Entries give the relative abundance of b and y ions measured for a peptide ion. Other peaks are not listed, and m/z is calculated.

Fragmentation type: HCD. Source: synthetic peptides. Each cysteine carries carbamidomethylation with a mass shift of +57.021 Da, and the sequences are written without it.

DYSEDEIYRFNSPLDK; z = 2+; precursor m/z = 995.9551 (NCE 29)
> peak 147.113 I=56 [y(1)]
> peak 262.140 I=78 [y(2)]
> peak 279.098 I=33 [b(2)]
> peak 366.130 I=11 [b(3)]
> peak 472.277 I=100 [y(4)]
> peak 559.309 I=33 [y(5)]
> peak 610.199 I=11 [b(5)]
> peak 673.352 I=11 [y(6)]
> peak 691.359 I=44 [y(11)++]
> peak 739.242 I=22 [b(6)]
> peak 748.873 I=22 [y(12)++]
> peak 813.394 I=11 [y(13)++]
> peak 820.420 I=11 [y(7)]
> peak 852.326 I=11 [b(7)]
> peak 856.910 I=33 [y(14)++]
> peak 938.442 I=67 [y(15)++]
> peak 976.521 I=22 [y(8)]
> peak 1139.584 I=56 [y(9)]
> peak 1171.490 I=33 [b(9)]
> peak 1252.668 I=11 [y(10)]
> peak 1318.559 I=11 [b(10)]
> peak 1381.711 I=11 [y(11)]
> peak 1432.602 I=33 [b(11)]
> peak 1496.738 I=11 [y(12)]
> peak 1519.634 I=56 [b(12)]
> peak 1729.770 I=22 [b(14)]
> peak 1844.797 I=22 [b(15)]

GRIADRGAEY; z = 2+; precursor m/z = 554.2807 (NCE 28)
> peak 182.081 I=28 [y(1)]
> peak 214.130 I=22 [b(2)]
> peak 311.124 I=6 [y(2)]
> peak 327.214 I=2 [b(3)]
> peak 335.193 I=25 [b(6)++]
> peak 363.704 I=4 [b(7)++]
> peak 398.251 I=3 [b(4)]
> peak 399.222 I=10 [b(8)++]
> peak 447.719 I=3 [y(8)++]
> peak 463.744 I=100 [b(9)++]
> peak 513.278 I=79 [b(5)]
> peak 525.770 I=6 [y(9)++]
> peak 595.283 I=79 [y(5)]
> peak 781.348 I=24 [y(7)]
> peak 894.432 I=36 [y(8)]

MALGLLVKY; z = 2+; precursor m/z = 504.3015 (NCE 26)
> peak 182.081 I=39 [y(1)]
> peak 203.085 I=77 [b(2)]
> peak 310.176 I=32 [y(2)]
> peak 316.169 I=17 [b(3)]
> peak 318.210 I=4 [y(5)++]
> peak 373.190 I=8 [b(4)]
> peak 403.263 I=12 [y(7)++]
> peak 409.245 I=13 [y(3)]
> peak 486.274 I=8 [b(5)]
> peak 522.329 I=22 [y(4)]
> peak 599.359 I=12 [b(6)]
> peak 635.413 I=11 [y(5)]
> peak 692.434 I=66 [y(6)]
> peak 698.427 I=20 [b(7)]
> peak 805.518 I=100 [y(7)]
> peak 826.522 I=4 [b(8)]
> peak 876.555 I=52 [y(8)]